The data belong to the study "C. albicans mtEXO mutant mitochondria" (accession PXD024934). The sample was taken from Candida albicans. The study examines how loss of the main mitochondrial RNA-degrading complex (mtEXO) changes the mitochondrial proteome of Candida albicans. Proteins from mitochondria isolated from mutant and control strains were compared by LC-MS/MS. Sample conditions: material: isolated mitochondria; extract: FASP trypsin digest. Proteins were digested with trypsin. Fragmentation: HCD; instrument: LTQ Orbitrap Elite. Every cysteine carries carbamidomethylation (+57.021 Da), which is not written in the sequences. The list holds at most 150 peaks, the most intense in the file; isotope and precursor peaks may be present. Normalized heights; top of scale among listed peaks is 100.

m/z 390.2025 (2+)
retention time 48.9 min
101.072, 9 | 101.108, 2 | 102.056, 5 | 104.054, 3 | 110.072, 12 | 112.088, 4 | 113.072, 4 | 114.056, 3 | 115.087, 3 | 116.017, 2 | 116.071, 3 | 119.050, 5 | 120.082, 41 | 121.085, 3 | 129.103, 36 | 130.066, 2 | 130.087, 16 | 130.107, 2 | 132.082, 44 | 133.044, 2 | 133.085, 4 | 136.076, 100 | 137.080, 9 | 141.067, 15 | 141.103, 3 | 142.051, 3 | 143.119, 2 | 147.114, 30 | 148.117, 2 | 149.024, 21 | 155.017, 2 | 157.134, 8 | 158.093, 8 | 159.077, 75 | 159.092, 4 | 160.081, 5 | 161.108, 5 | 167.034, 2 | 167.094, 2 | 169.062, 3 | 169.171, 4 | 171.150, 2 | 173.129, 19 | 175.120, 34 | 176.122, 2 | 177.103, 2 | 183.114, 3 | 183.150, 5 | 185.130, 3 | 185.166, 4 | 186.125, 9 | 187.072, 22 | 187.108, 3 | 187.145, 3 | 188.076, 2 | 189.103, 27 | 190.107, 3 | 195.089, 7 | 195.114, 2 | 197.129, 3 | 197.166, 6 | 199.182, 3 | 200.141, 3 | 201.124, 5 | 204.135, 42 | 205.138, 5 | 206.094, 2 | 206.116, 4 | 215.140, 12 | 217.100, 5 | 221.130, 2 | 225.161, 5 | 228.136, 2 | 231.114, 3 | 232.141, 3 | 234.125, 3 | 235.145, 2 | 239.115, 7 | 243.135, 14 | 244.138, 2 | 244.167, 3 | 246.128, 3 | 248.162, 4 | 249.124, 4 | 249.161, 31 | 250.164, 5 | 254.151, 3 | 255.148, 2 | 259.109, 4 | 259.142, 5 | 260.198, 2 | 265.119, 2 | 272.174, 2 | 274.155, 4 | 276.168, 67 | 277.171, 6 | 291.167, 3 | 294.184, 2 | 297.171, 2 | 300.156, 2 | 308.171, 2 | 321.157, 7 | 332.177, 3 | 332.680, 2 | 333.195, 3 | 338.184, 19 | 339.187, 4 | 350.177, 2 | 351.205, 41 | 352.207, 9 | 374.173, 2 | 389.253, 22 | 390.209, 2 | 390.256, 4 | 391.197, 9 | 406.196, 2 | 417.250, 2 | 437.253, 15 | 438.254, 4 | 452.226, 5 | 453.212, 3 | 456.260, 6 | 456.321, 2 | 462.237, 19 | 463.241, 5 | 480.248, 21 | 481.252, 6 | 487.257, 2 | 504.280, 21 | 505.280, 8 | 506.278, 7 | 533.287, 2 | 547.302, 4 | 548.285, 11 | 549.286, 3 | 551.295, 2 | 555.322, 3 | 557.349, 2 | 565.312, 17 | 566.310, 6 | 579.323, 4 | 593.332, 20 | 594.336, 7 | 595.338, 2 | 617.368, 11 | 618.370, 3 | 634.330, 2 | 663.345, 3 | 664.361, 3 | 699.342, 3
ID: DALEFGK
Probability: 99%
Runners-up: none in contention
Molecular formula: C35H54N8O12 | Calculated mass: 778.3861 Da | Precursor error: +5.5 ppm | Intensity explained: 33% | Backbone bonds with an ion: 5 of 6 | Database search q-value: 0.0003 | Protein match: Dihydroorotate dehydrogenase (quinone), mitochondrial (URA9, Q874I4) | Residues: 391-397 | Taxon: Candida albicans | Order not fixed by the main ion series: D1-A2
Identified fragments: 159.08 a2, 204.14 y2, 351.21 y3, 120.08 Imm-F, 129.10 y1-18, 147.11 y1, 187.07 b2, 480.25 y4, 593.33 y5, 462.24 y4-18, 130.09 y1-17, 186.13 y2-18, 352.21 y3 M+1, 594.34 y5 M+1, 481.25 y4 M+1, 463.24 y4-18 M+1, 160.08 a2 M+1, 102.06 Imm-E, 205.14 y2 M+1, 187.11 y2-17, 121.09 Imm-F M+1, 333.20 y3-18, 169.06 b2-18, 101.11 Imm-K, 300.16 b3, 188.08 b2 M+1, 297.17 y5^2, 148.12 y1 M+1, 595.34 y5 M+2, 130.11 y1-18 M+1